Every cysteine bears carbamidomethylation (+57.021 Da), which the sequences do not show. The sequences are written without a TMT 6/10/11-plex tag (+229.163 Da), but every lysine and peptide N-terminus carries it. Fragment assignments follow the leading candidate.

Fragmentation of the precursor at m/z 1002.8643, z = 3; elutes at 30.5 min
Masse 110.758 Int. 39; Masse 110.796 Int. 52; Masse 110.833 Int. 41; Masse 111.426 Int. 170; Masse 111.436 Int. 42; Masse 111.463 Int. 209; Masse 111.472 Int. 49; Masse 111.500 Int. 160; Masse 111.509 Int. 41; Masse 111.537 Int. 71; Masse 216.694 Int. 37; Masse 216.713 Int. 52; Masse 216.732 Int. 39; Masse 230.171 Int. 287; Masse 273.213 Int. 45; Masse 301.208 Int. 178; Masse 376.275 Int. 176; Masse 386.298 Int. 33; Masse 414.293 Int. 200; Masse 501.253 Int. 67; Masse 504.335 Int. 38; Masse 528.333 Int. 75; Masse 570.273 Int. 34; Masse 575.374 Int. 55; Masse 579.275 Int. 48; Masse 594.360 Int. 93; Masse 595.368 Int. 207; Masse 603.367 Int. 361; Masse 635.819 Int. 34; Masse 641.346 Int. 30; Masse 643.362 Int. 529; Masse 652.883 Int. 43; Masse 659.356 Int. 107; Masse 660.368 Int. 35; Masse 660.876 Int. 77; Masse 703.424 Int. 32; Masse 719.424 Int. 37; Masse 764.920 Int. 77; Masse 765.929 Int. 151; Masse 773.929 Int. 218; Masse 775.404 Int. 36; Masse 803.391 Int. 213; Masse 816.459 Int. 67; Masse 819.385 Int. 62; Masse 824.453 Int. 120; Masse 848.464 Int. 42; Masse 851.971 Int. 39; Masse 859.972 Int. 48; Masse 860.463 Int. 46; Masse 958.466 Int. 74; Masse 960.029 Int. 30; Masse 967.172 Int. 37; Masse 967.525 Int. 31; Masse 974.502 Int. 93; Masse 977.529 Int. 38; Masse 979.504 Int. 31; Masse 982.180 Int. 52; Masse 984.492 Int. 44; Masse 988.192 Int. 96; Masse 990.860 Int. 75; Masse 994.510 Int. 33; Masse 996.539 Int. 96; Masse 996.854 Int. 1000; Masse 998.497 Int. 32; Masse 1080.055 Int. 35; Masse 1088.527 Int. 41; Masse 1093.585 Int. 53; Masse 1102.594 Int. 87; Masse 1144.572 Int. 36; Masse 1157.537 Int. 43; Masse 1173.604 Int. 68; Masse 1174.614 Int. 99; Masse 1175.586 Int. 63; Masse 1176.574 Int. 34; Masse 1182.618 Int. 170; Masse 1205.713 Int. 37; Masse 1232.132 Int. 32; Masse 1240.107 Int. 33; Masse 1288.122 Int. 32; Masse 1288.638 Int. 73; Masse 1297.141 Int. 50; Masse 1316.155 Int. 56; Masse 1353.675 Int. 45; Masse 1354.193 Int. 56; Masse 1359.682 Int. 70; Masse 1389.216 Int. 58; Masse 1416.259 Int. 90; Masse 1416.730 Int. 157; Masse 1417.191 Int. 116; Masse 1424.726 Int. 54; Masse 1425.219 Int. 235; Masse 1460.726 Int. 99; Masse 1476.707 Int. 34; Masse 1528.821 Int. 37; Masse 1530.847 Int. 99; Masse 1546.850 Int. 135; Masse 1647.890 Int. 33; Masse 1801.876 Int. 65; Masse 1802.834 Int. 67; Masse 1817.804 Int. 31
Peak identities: none
Leading candidate: not identified

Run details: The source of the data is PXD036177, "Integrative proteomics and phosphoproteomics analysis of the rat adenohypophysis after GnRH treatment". This one is from Rattus norvegicus. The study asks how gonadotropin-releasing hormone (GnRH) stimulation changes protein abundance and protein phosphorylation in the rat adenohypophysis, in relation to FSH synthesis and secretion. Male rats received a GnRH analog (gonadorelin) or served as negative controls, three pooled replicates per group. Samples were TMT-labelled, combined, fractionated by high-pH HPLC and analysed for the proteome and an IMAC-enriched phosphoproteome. The protease here was trypsin. Precursors were fragmented using HCD; instrument: Q Exactive HF.